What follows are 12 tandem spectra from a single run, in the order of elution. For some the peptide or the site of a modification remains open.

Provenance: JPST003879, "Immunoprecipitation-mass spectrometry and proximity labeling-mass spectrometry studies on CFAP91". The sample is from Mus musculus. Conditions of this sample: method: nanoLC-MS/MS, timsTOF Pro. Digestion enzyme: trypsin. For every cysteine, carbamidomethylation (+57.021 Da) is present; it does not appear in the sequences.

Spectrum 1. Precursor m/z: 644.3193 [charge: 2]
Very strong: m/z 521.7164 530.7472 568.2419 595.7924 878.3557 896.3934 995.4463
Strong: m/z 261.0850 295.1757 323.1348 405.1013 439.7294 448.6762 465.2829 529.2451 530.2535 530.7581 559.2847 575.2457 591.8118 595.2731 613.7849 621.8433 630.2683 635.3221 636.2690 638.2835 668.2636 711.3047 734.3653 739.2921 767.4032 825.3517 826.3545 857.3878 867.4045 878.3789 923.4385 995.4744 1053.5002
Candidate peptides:
1) VGAHGSEEGAVFK, probable
Fragment annotation: 530.76 is y10^2+ | 635.32 is precursor-H2O^2+ | 638.28 is b7 | 923.44 is y9

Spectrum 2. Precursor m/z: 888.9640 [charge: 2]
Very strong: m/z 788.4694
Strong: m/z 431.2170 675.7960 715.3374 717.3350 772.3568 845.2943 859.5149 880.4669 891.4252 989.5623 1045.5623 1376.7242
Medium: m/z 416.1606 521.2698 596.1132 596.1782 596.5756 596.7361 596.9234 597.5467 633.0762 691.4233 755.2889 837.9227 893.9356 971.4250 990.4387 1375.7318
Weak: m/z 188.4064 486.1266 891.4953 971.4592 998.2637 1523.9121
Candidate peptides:
1) NSSLTQTGEAPPPKPPR, probable
Fragment annotation: 691.42 is y6 | 772.36 is b8-NH3 | 788.47 is y7 | 859.51 is y8 | 1045.56 is y10 | 1375.73 is y13

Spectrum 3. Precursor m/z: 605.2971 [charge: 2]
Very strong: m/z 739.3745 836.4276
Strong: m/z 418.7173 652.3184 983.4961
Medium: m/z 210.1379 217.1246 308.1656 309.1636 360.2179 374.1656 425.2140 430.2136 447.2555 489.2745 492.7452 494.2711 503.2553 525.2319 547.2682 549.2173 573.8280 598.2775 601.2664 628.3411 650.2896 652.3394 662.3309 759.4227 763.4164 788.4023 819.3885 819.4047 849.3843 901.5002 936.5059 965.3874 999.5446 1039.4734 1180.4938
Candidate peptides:
1) EPFPSSNYIR, probable
Fragment annotation: 418.72 is y7^2+ | 652.34 is y5 | 739.37 is y6 | 819.40 is y7-NH3 | 836.43 is y7 | 983.50 is y8

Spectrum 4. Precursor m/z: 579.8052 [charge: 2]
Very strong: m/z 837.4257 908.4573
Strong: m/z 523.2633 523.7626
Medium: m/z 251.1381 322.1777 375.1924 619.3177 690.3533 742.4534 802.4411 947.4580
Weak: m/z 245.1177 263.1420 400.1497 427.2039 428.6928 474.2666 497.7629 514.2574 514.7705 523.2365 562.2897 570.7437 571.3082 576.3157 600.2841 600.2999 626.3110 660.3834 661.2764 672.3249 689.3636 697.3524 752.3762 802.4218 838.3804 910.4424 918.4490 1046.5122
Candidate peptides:
1) IHAFAMLAER, secure
Fragment annotation: 375.19 is y3 | 427.20 is int. HAFA | 514.26 is y9-H2O^2+ | 523.26 is y9^2+ | 523.76 is y9^2+ iso1 | 619.32 is y5 | 690.35 is y6 | 837.43 is y7 | 908.46 is y8

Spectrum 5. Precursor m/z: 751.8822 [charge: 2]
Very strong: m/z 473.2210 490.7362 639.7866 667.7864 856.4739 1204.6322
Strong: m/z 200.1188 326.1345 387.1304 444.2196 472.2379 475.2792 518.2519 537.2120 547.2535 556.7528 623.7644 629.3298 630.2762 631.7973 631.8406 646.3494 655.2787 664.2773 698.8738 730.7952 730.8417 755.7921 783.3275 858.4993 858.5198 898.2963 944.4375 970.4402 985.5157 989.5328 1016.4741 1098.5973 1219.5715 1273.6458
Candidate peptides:
1) ETSSIEPLISDSPK, probable
Fragment annotation: 856.47 is y8 | 985.52 is y9 | 1098.60 is y10

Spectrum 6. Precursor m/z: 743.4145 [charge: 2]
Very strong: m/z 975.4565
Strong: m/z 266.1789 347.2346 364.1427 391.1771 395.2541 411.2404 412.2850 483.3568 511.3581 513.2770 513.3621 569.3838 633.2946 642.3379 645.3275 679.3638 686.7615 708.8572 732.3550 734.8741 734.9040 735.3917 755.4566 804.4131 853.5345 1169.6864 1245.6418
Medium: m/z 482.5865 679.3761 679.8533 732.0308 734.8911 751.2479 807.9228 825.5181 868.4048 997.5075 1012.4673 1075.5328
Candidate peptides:
1) KLGLVGWVQNTDR, probable
Fragment annotation: 412.29 is b4 | 511.36 is b5 | 633.29 is y5 | 679.36 is y12^2+ | 732.36 is y6 | 734.90 is precursor-NH3^2+ | 853.53 is b8 | 975.46 is y8

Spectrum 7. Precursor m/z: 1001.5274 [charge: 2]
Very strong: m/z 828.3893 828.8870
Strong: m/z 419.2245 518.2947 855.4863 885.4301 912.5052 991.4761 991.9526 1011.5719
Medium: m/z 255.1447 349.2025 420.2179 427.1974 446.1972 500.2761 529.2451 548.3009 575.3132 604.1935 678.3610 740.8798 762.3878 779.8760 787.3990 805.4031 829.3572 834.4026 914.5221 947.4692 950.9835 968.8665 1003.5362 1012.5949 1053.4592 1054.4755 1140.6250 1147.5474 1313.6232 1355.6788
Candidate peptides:
1) TAVFVEGTGEVGPPLAQTTK, secure
Fragment annotation: 349.20 is y3 | 419.22 is b4 | 500.28 is b5-H2O | 518.29 is b5 | 548.30 is y5 | 678.36 is y14^2+ | 787.40 is b8-H2O | 805.40 is b8 | 855.49 is y8 | 912.51 is y9 | 950.98 is y19^2+ | 991.48 is b10 | 1011.57 is y10 | 1140.63 is y11 | 1147.55 is b12 | 1355.68 is y14

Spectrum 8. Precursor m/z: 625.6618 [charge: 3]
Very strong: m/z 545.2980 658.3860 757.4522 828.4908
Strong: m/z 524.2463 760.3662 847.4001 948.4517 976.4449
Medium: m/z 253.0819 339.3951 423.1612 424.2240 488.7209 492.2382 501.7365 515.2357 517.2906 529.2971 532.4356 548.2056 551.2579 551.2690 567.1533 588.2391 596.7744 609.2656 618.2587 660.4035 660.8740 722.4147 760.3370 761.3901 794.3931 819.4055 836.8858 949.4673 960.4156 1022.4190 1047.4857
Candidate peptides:
1) SQRPSGFSEAAVLQEIR, secure
Fragment annotation: 488.72 is b9^2+ | 515.24 is b10-H2O^2+ | 524.25 is b10^2+ | 545.30 is y4 | 551.26 is b11-NH3^2+ | 658.39 is y5 | 757.45 is y6 | 760.37 is b7 | 794.39 is b15^2+ | 819.41 is a8 | 828.49 is y7 | 847.40 is b8 | 948.45 is a9 | 976.44 is b9 | 1047.49 is b10

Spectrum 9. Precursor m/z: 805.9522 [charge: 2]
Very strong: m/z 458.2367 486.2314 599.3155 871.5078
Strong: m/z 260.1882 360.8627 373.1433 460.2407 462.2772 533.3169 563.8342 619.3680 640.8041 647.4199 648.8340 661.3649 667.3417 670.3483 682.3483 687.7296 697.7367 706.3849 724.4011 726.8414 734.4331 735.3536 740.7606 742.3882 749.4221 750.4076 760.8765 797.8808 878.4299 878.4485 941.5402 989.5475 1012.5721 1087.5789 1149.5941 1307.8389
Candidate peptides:
1) [Gln->pyro-Glu]-QFGGILAAHSIATTLK, probable
Fragment annotation: 373.14 is b4 | 458.24 is a5 | 486.23 is b5 | 533.32 is y5 | 599.32 is b6 | 667.34 is b14-H2O^2+ | 670.35 is b7 | 878.45 is b9 | 941.54 is y9 | 1012.57 is y10 | 1149.59 is b12

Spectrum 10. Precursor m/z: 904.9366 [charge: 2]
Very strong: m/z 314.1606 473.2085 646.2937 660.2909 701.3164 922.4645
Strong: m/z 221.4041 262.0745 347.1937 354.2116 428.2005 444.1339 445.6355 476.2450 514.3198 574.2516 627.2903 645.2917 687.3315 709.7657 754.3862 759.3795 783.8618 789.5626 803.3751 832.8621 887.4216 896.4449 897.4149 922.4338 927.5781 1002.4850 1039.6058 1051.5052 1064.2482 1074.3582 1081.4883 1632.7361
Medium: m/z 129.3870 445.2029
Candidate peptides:
1) ELAMEALEGLEFETAR, probable
Fragment annotation: 445.20 is b4 | 476.25 is y4 | 574.25 is b5 | 627.29 is b6-H2O | 645.29 is b6 | 783.86 is y14^2+ | 887.42 is b8 | 922.46 is y8 | 1051.51 is y9

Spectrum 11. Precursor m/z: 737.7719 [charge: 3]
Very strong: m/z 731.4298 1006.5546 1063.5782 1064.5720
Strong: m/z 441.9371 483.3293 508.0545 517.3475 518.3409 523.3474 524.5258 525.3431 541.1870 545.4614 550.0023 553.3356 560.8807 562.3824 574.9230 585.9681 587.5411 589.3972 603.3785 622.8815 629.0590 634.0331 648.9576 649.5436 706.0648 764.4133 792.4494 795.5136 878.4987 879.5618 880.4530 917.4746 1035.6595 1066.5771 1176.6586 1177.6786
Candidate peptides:
1) IKPTALIGVAAIGGAFTEQILK, uncertain
Fragment annotation: 483.33 is y4-H2O | 518.34 is b11^2+ | 553.34 is int. PTALIG | 603.38 is b13^2+ | 622.88 is b14-H2O^2+ | 731.43 is y6 | 878.50 is y7 | 1006.55 is y9 | 1035.66 is b11 | 1063.58 is y10 | 1176.66 is y11

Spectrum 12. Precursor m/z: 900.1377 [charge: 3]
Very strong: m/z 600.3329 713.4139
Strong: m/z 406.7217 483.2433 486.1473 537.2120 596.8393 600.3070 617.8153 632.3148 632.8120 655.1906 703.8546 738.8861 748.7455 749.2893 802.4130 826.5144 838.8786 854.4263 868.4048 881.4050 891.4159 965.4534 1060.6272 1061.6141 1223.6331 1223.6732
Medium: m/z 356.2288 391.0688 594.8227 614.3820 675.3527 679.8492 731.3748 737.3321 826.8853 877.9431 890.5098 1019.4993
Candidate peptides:
1) TYLQSEEIVAELVYSFLIPEVQK, uncertain
Fragment annotation: 356.23 is y3-H2O | 600.33 is y5 | 713.41 is y6 | 826.51 is y7 | 1223.67 is y10